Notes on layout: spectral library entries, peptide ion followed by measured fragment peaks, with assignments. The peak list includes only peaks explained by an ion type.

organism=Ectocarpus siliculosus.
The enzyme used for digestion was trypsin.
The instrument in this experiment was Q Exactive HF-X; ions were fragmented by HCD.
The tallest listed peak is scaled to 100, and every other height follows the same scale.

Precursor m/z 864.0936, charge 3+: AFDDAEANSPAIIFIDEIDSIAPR
1015.510 (100) y9+
658.352 (64) y6+
343.209 (50) y3+
543.330 (49) y5+
1275.659 (47) y11+
1128.591 (46) y10+
272.171 (45) y2+
900.480 (40) y8+
771.444 (35) y7+
1089.448 (31) b11+
1202.527 (31) b12+
1315.604 (18) b13+
505.228 (16) internal-FIDE
358.162 (16) internal-IDE
1185.514 (15) b12-NH3+
219.113 (14) b2+
191.119 (13) a2+
Est. probability: 0.99

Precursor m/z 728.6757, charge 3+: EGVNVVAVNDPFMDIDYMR
943.401 (100) y7+
812.361 (97) y6+
1187.522 (75) y9+
697.333 (59) y5+
469.222 (50) y3+
584.250 (48) y4+
1090.470 (48) y8+
499.252 (47) b5+
481.241 (46) b5-H2O+
217.134 (36) internal-PF-CO
669.358 (31) b7+
175.119 (28) y1+
400.182 (28) b4+
594.264 (27) y9++
245.128 (25) internal-PF
214.119 (25) internal-VN
482.229 (22) b5-NH3+
598.324 (20) b6+
382.172 (19) b4-H2O+
171.113 (18) internal-VA
580.310 (17) b6-H2O+
768.430 (16) b8+
230.078 (16) internal-ND
491.194 (15) internal-DPFM
186.124 (14) internal-VN-CO
997.506 (14) b10+
187.072 (13) b2+
313.188 (13) internal-VNV
329.145 (12) internal-VND
651.353 (11) b7-H2O+
581.296 (11) b6-NH3+
Est. probability: 0.99